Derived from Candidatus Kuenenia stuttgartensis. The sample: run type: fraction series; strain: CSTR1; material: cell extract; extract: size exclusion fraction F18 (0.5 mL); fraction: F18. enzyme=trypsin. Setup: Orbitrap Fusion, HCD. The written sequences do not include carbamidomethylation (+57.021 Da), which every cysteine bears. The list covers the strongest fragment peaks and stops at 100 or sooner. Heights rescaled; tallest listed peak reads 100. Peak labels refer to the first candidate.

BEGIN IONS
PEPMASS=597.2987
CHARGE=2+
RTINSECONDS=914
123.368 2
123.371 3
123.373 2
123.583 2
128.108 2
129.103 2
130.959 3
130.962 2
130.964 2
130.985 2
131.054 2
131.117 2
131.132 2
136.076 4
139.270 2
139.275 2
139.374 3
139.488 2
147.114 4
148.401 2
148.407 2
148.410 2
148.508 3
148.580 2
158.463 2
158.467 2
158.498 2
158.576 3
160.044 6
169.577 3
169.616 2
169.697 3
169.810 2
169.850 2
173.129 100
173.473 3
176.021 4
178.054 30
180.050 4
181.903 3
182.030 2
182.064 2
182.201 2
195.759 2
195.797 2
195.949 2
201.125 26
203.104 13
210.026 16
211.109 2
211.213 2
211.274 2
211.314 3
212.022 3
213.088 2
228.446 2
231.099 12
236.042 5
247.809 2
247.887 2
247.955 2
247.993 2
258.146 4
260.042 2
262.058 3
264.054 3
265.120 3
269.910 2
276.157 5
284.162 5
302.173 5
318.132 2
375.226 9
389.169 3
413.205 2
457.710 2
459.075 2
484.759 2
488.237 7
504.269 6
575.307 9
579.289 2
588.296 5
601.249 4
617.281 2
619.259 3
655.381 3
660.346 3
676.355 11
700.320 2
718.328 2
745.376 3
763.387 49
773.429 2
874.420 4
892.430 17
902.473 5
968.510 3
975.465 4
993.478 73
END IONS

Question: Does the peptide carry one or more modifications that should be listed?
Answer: No modifications to list.

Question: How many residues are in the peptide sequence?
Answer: Its length is 11 residues.

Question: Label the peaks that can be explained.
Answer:
- y1 +K, 147.114
- y2 +E, 276.157
- y3 +V, 375.226
- y4 +E, 504.269
- y5 +A, 575.307
- y6 +T, 676.355
- y7 +S, 763.387
- y8 +E, 892.430
- y9 +T, 993.478
- b2 +SI, 201.125
- b3 +T, 302.173
- y1-H2O, 129.103
- y2-H2O, 258.146
- y7-H2O, 745.376
- y8-H2O, 874.420
- y9-H2O, 975.465
- y9-H2O 2+, 488.237
- b3-H2O, 284.162
- b4-H2O, 413.205
- a2, 173.129
- parent-H2O 2+, 588.296
- int TE-CO, 203.104
- int TE-H2O, 213.088
- int TE, 231.099
- int TES, 318.132
- int ESTA, 389.169

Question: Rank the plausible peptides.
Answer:
1. SITESTAEVEK (very high, 99%)